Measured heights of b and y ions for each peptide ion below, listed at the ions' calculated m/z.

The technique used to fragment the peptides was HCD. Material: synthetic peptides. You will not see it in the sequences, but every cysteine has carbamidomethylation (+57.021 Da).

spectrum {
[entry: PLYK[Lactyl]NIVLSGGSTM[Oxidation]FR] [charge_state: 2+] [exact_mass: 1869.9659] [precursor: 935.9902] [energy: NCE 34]
mz|Abund|assignment
175.119|911|y1
211.144|1000|b2
322.187|89|y2
374.207|623|b3
574.324|442|b4
688.366|459|b5
771.345|305|y7
801.451|365|b6
858.377|723|y8
900.519|163|b7
971.461|911|y9
1070.530|891|y10
1183.614|321|y11
1297.657|441|y12
1497.773|135|y13
}

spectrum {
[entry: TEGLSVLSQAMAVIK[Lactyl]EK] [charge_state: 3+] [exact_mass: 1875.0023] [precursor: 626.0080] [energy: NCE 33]
mz|Abund|assignment
147.113|71|y1
231.098|314|b2
276.155|141|y2
288.119|285|b3
295.181|21|y4^2
344.716|28|y5^2
380.234|10|y6^2
401.203|74|b4
445.754|19|y7^2
476.271|718|y3
488.235|44|b5
587.304|263|b6
589.356|797|y4
688.424|680|y5
700.388|117|b7
738.411|21|y13^2
759.461|1000|y6
787.420|18|b8
890.502|704|y7
915.478|81|b9
961.539|561|y8
986.515|198|b10
1089.597|75|y9
1117.556|12|b11
1176.629|171|y10
1188.593|18|b12
1289.713|50|y11
}

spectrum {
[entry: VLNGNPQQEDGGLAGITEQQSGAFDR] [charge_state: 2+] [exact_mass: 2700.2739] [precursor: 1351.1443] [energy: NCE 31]
mz|Abund|assignment
175.119|485|y1
213.160|69|b2
290.146|313|y2
327.203|66|b3
384.224|13|b4
437.214|377|y3
498.267|342|b5
508.251|234|y4
565.273|308|y5
595.320|78|b6
652.305|613|y6
723.378|43|b7
780.363|306|y7
908.422|365|y8
980.480|68|b9
1037.465|278|y9
1095.506|108|b10
1102.514|268|y21^2
1138.512|1000|y10
1152.528|19|b11
1209.549|88|b12
1251.596|164|y11
1308.618|559|y12
1322.634|105|b13
1379.655|372|y13
1393.671|13|b14
1492.739|111|y14
1549.760|27|y15
1563.776|16|b16
1606.782|197|y16
1721.809|120|y17
1850.852|121|y18
}

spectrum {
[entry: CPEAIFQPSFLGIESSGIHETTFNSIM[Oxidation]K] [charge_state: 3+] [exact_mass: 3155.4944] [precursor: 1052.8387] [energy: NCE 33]
mz|Abund|assignment
147.113|718|y1
294.148|1000|y2
407.232|180|y3
494.264|242|y4
608.307|232|y5
612.290|80|y10^2
755.376|158|y6
957.471|365|y8
1086.514|296|y9
1223.573|446|y10
1393.678|273|y12
1589.767|166|b14
1763.831|156|b16
}

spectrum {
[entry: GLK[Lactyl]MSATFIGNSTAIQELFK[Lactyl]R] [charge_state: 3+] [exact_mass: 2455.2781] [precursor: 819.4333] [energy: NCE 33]
mz|Abund|assignment
171.113|144|b2
175.119|1000|y1
371.229|115|b3
375.235|92|y2
522.303|96|y3
764.430|159|y5
892.489|259|y6
1005.573|195|y7
1076.610|218|y8
1177.658|88|y9
1264.690|178|y10
1435.754|104|y12
}

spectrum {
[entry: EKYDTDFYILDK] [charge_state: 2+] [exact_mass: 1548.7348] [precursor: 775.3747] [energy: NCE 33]
mz|Abund|assignment
147.113|687|y1
258.145|343|b2
262.140|741|y2
421.208|568|b3
488.308|916|y4
536.235|110|b4
651.371|396|y5
710.853|137|y11^2
752.310|64|b6
798.440|455|y6
899.378|101|b7
913.467|408|y7
1014.514|420|y8
1062.442|190|b8
1129.541|718|y9
1175.526|111|b9
1292.604|1000|y10
}

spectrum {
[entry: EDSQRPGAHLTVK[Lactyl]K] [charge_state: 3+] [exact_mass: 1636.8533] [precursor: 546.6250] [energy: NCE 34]
mz|Abund|assignment
147.113|393|y1
245.077|160|b2
332.109|18|b3
347.229|880|y2
446.297|484|y3
463.277|75|y8^2
596.789|778|b11^2
646.323|396|b12^2
653.883|172|y11^2
697.399|1000|y12^2
713.321|58|b6
746.381|214|b13^2
754.913|681|y13^2
1192.571|35|b11
1291.639|103|b12
}